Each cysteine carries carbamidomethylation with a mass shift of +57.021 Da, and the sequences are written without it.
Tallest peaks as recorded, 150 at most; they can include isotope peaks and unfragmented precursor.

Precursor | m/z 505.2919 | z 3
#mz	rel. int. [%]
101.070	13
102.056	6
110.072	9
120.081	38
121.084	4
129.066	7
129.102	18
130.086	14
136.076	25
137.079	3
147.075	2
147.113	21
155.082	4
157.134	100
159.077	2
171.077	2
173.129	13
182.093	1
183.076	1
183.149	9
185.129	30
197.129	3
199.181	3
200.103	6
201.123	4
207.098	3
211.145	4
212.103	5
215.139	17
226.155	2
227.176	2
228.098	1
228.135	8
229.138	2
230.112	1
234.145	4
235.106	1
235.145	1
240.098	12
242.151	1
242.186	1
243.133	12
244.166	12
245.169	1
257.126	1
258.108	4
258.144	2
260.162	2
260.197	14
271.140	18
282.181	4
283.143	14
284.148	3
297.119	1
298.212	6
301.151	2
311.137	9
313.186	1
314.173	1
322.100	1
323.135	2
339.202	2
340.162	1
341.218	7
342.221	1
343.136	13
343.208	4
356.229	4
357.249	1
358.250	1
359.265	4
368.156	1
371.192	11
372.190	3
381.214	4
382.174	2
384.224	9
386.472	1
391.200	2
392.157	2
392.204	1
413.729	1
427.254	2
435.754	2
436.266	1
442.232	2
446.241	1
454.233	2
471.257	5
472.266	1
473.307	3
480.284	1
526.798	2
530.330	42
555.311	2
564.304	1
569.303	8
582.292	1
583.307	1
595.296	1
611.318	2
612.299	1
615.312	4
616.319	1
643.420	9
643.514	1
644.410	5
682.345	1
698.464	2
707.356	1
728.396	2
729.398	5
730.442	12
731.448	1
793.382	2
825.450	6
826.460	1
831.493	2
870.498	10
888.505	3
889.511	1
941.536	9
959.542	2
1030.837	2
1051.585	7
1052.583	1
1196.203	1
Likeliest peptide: AILEQAGTSLGNVIK
Chance of being right: 99%
Modified residues: none; Monoisotopic mass: 1512.8512 Da; Precursor error: +1.8 ppm; Share of listed intensity explained: 50%; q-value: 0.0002; Neutral mass: 1512.854 Da; Order not shown by the fragments: A1-I2
Assigned peaks:
157.134: a2
530.330: y5
185.129: b2
147.113: y1
271.140: int(GNV)
129.102: y1-H2O
130.086: y1-NH3
260.197: y2
101.070: imm(Q)
730.442: y7
371.192: int(LEQ)
870.498: y9-H2O
643.420: y6
941.536: y10-H2O
384.224: int(LGNV)
298.212: b3
102.056: imm(E)
212.103: int(AGT-H2O)
359.265: y3
888.505: y9
473.307: y4
372.190: int(SLGN)
555.311: b5
427.254: b4
442.232: int(LEQA)
959.542: y10
258.144: int(SLG)
435.754: y9-H2O^2+
831.493: y8
242.186: y2-H2O
480.284: y10^2+
257.126: int(QAG)
230.112: int(AGT)
731.448: y7 M+1
889.511: y9 M+1

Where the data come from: Sample conditions: organism: Treponema pedis; material: cell pellet. Digestion of the proteins employed trypsin. Tandem mass spectra were obtained on Q Exactive.